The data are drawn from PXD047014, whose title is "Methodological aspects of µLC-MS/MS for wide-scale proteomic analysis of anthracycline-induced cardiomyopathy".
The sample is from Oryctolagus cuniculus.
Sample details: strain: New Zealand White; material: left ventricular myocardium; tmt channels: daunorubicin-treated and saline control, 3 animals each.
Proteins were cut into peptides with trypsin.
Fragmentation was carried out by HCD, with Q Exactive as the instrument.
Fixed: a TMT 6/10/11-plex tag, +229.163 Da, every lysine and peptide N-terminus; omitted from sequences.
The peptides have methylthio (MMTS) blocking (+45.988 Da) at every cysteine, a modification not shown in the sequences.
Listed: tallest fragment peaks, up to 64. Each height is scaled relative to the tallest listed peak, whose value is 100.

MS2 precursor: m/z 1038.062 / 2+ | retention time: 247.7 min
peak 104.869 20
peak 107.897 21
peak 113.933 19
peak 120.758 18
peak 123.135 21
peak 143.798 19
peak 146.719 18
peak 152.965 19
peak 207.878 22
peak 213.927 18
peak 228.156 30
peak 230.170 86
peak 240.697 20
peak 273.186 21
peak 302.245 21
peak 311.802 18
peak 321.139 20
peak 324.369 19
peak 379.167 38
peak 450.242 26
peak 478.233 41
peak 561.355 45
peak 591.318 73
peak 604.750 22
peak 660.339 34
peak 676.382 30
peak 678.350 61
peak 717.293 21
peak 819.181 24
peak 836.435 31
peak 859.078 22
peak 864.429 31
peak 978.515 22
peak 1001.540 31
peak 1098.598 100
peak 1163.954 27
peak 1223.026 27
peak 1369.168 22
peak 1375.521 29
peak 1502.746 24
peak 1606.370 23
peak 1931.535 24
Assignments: y4 561.355 | y5 +D 676.382 | y8 +PLD 1001.540 | y9 +P 1098.598 | b1 +C 379.167 | b2 +V 478.233 | b3 +L 591.318 | b4 +S 678.350 | b5 +W 864.429 | b4-H2O 660.339 | a2 450.242 | a5 836.435 | tag ion 230.170
Best match: CVLSWLPPLDDGGAK (confidence 0.99)
Formula: C88[13C]8H153N19[15N]2O25S2
Theoretical neutral mass: 2074.0997 Da
Share of listed intensity explained: 50%
Cleavages seen: 9 of 14
Organism: Oryctolagus cuniculus
Stretches of unproven order: P8-D10, G12-K15